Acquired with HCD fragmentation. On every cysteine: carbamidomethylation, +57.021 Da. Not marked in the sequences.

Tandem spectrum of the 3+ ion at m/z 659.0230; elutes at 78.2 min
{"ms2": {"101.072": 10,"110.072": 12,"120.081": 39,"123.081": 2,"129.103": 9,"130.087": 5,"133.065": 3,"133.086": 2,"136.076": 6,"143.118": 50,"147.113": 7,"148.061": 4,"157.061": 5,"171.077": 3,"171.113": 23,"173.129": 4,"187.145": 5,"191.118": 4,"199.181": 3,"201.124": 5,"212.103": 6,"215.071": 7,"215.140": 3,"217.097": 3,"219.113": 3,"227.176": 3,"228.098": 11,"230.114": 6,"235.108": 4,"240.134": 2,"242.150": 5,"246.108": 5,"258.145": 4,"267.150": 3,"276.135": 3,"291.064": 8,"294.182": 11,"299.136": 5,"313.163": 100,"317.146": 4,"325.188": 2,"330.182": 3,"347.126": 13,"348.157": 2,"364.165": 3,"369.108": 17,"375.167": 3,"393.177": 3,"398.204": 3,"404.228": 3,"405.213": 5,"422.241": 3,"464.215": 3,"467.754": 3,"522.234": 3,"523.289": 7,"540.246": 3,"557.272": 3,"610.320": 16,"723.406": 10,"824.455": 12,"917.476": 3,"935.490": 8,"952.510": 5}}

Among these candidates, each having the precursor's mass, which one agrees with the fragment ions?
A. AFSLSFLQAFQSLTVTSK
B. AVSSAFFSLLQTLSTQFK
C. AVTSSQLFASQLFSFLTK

Best fit: B
Matches among the b and y ions: 3 for A, 10 for B and 3 for C.

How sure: confident
Marked peaks: 147.113 y1 | 294.182 y2 | 422.241 y3 | 523.289 y4 | 610.320 y5 | 723.406 y6 | 824.455 y7 | 952.510 y8 | 171.113 b2 | 258.145 b3 | 129.103 y1-H2O | 130.087 y1-NH3 | 404.228 y3-H2O | 405.213 y3-NH3 | 935.490 y8-NH3 | 467.754 y8-H2O++ | 240.134 b3-H2O | 398.204 b5-H2O | 143.118 a2 | 173.129 internal SL-CO | 187.145 internal TL-CO | 191.118 internal AF-CO | 199.181 internal LL-CO | 201.124 internal SL | 212.103 internal QT-H2O | 215.140 internal TL | 217.097 internal FS-H2O | 219.113 internal AF | 227.176 internal LL | 228.098 internal SSA-H2O | 230.114 internal QT | 235.108 internal FS | 242.150 internal LQ | 246.108 internal SSA | 276.135 internal QF | 299.136 internal STQ-H2O | 317.146 internal STQ | 393.177 internal SSAF | 464.215 internal STQF | 101.072 Imm-Q | 120.081 Imm-F